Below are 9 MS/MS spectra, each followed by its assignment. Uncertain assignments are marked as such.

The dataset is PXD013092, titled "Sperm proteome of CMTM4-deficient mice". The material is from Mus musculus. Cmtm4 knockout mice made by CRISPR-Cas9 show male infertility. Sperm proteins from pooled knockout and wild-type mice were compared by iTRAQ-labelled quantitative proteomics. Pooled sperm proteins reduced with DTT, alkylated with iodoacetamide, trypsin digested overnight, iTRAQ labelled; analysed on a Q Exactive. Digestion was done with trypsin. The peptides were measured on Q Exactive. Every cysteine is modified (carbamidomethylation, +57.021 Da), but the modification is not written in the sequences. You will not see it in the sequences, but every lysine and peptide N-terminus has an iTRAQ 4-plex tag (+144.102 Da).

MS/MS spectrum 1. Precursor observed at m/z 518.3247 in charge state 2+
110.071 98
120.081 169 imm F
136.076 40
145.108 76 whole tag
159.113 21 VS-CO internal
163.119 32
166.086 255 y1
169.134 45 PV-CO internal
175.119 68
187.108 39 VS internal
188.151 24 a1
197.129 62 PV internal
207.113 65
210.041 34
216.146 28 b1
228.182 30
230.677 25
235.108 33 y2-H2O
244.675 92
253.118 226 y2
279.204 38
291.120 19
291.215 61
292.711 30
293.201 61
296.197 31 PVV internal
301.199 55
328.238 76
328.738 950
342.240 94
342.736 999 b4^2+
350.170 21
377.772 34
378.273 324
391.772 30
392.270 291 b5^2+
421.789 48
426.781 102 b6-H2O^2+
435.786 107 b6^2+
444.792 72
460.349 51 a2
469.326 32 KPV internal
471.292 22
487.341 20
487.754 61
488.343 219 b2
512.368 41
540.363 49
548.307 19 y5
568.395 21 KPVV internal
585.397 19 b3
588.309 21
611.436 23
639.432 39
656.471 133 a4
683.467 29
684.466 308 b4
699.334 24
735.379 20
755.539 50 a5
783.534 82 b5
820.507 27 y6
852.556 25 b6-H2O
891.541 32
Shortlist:
* AKPVVSF, probability 98%

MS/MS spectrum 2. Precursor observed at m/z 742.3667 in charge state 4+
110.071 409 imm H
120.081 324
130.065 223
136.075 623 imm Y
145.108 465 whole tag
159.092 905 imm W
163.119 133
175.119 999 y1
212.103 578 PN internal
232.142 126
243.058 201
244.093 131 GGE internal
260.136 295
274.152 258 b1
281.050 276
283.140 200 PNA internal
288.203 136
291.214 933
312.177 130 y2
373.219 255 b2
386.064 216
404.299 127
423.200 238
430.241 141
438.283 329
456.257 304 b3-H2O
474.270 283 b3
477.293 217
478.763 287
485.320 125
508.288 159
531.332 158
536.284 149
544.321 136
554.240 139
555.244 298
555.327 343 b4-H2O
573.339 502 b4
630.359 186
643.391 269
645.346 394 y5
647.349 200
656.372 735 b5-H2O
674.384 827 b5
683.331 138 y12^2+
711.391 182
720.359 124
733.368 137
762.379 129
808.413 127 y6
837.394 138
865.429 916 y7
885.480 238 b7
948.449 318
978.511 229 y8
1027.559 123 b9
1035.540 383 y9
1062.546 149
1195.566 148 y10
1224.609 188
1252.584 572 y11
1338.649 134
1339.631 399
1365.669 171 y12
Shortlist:
* EVTVTPNAAWGGEGSLGCGIGYGYLHR via the M+1 peak, probability 99%

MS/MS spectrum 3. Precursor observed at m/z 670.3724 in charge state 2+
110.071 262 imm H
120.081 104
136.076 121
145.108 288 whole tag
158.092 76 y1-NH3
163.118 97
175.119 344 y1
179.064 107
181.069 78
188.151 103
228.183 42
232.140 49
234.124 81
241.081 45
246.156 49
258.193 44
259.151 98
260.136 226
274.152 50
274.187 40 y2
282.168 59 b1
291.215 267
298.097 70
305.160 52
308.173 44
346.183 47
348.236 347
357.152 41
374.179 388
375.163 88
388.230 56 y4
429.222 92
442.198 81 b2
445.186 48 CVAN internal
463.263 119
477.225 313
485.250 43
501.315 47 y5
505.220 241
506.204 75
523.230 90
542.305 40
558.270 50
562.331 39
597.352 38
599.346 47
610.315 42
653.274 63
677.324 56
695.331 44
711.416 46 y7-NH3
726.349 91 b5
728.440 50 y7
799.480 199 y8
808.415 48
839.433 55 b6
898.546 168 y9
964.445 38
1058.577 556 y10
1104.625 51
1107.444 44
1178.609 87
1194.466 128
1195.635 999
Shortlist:
* HCVANLLGGVR, probability 99%

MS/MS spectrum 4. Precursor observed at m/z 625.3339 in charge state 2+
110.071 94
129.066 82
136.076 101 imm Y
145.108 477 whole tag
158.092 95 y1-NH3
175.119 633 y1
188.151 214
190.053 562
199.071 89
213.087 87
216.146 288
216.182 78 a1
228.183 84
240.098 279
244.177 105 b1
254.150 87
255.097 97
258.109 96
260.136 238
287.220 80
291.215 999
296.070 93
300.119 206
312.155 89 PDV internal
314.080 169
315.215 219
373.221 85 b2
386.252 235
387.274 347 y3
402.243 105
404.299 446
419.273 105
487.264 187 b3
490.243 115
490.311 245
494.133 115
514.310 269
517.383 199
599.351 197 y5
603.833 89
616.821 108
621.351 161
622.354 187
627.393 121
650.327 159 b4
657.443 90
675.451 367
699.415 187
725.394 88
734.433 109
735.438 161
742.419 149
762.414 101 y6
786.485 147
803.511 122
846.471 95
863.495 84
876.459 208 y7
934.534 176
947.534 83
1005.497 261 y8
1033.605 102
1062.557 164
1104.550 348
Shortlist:
* VENYPDVIR via the M+1 peak, probability 90%

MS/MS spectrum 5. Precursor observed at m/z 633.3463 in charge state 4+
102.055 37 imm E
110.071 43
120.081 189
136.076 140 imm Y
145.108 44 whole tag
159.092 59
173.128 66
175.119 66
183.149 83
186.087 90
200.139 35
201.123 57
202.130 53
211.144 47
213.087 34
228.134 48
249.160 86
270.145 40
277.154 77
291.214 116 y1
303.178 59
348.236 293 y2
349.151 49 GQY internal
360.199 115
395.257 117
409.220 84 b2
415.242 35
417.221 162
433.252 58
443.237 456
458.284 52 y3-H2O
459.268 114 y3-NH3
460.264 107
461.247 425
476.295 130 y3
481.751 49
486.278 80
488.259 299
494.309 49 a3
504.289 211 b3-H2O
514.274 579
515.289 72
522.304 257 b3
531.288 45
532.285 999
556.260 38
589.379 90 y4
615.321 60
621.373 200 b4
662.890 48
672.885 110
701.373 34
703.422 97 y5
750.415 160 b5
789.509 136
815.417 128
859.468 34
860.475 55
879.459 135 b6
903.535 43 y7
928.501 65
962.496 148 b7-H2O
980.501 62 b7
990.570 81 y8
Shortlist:
* TYIVEETVGQYLSSINLQGK, probability 99%

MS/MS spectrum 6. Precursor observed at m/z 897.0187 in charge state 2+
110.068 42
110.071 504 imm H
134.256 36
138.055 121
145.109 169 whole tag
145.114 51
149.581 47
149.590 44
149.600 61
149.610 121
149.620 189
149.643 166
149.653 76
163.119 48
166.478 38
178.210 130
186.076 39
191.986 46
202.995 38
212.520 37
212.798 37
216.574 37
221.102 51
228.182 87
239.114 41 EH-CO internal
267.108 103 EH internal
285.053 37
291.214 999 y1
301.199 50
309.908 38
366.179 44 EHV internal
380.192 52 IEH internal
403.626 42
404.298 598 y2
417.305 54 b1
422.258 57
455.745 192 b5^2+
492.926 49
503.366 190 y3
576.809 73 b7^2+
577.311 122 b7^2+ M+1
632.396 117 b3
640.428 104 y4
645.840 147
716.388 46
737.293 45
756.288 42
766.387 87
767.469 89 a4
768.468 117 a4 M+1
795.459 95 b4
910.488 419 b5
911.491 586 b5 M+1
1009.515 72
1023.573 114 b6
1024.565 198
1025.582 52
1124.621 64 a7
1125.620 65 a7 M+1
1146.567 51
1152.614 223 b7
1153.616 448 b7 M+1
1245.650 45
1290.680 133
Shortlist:
* KTNYDIEHVIK via the M+1 peak, probability 99%

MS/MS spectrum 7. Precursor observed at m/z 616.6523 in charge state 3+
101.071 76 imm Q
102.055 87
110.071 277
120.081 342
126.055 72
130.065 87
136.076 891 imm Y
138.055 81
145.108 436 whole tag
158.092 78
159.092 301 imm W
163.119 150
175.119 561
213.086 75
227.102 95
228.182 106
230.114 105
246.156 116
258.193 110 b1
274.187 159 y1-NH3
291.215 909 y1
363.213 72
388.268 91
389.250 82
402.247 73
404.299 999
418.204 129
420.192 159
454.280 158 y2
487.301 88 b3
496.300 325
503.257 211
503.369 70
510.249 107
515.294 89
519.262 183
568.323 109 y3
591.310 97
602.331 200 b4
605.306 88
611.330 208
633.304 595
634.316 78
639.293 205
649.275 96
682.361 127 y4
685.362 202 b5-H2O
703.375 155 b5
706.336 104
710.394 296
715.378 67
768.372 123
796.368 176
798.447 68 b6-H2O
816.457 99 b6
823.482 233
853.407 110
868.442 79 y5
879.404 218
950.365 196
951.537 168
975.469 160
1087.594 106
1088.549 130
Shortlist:
* ITQDTLYWNNYK via the M+1 peak, probability 85%
* anything else, probability 15%

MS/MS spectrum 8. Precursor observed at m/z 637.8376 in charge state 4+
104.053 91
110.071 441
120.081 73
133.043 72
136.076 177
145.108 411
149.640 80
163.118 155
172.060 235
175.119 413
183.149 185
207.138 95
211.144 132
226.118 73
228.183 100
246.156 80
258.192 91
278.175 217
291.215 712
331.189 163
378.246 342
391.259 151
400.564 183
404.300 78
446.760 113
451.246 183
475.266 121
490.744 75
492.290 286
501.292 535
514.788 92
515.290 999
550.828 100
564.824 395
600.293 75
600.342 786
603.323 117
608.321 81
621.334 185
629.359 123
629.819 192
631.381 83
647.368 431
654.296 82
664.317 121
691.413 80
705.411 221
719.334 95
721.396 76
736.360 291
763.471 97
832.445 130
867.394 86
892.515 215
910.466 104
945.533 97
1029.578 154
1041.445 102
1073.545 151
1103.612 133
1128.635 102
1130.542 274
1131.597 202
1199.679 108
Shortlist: no peptide assigned

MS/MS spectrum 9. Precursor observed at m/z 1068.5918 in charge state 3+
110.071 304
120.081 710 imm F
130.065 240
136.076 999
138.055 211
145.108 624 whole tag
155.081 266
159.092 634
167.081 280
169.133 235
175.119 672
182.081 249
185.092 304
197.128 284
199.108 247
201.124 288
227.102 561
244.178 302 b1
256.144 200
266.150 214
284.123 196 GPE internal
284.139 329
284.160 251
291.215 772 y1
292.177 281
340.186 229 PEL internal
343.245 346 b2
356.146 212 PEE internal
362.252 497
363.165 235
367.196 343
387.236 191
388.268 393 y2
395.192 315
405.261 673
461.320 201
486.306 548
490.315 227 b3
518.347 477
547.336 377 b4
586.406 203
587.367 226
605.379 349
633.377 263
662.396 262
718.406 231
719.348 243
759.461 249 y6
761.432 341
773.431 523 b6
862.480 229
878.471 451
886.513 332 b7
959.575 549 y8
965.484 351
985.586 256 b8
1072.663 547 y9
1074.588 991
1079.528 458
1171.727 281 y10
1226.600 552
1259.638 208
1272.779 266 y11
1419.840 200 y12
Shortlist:
* VVFGPELVSLDPEEQFTVLSLSAGRPK via the M+1 peak, probability 98%